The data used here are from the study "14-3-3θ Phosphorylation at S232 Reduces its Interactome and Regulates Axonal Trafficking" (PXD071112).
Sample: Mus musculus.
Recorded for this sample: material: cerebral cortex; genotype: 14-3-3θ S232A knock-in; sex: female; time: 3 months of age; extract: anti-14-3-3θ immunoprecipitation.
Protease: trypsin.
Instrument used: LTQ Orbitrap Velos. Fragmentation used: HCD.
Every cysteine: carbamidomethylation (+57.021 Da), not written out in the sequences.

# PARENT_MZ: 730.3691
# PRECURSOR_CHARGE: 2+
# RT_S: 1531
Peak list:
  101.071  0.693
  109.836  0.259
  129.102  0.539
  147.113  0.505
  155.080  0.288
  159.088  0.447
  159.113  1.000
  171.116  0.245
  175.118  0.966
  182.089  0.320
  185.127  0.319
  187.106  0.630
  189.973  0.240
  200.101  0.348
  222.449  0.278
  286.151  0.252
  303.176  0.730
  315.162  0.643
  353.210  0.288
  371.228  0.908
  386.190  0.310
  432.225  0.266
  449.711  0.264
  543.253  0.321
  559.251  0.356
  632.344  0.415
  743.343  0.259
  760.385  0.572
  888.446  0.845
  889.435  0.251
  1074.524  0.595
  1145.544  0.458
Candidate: SVQAWQQTVEQR - 0.99
Molecular formula: C62H98N20O21
Monoisotopic mass: 1458.7215 Da
Precursor mass error: +1.4 ppm
Bond coverage: 7 of 11
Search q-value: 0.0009
Neutral mass: 1458.724 Da
Stretches of unproven order: S1-V2, Q7-E10
Ion assignments: y1 175.12; y2 303.18; y6 760.39; y7 888.45; y8 1074.52; b2 187.11; b3 315.16; y2-NH3 286.15; a2 159.11; int(QA) 200.10; Q immonium 101.07; W immonium 159.09